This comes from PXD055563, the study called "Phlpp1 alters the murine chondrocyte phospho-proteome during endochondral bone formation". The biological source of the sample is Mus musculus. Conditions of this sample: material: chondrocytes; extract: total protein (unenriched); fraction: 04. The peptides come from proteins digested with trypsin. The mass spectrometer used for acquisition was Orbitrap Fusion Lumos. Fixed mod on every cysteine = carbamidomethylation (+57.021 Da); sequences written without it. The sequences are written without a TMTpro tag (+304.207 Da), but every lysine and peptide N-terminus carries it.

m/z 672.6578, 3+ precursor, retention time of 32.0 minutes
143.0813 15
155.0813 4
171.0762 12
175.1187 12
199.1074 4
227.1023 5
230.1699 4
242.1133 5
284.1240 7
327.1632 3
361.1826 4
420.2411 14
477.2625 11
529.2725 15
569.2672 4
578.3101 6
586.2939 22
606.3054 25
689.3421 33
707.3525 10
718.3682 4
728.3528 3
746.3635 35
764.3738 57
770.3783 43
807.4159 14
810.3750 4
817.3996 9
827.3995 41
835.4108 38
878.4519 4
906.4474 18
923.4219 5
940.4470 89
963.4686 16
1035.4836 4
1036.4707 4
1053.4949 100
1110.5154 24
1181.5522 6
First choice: DGETGAAGP(+15.99)P(+15.99)GPSGPAGER 90%
Modified residues: oxidation on P9 and oxidation on P10; Chemical formula: C76[13C]7H131N23[15N]2O33; Theoretical neutral mass: 2014.9517 Da; Precursor error: -0.0 ppm; Share of listed intensity explained: 98%; Bond coverage: 15 of 18; From protein: Collagen alpha-1(II) chain (Col2a1, P28481); Location: 635-653; Protein's organism: Mus musculus
Fragment matches: 1053.4949 -> y11, 940.4470 -> y10, 764.3738 -> b5, 770.3783 -> y8, 827.3995 -> y9, 835.4108 -> b6, 746.3635 -> b5-18, 689.3421 -> b4-18, 606.3054 -> b3, 1110.5154 -> y12, 586.2939 -> y6, 906.4474 -> b7, 963.4686 -> b8, 143.0813 -> AA internal, 529.2725 -> y5, 807.4159 -> a6, 420.2411 -> b1, 171.0762 -> GP(+15.99) internal, 175.1187 -> y1, 477.2625 -> b2, 707.3525 -> b4, 817.3996 -> b6-18, 284.1240 -> GP(+15.99)P(+15.99) internal, 1181.5522 -> y13, 578.3101 -> a3, 923.4219 -> y10-17, 227.1023 -> P(+15.99)P(+15.99) internal, 242.1133 -> AGP(+15.99) internal, 361.1826 -> y3, 569.2672 -> y6-17, 1035.4836 -> y11-18, 1036.4707 -> y11-17, 155.0813 -> GP internal, 810.3750 -> y9-17, 878.4519 -> a7, 199.1074 -> P(+15.99)P(+15.99)-28 internal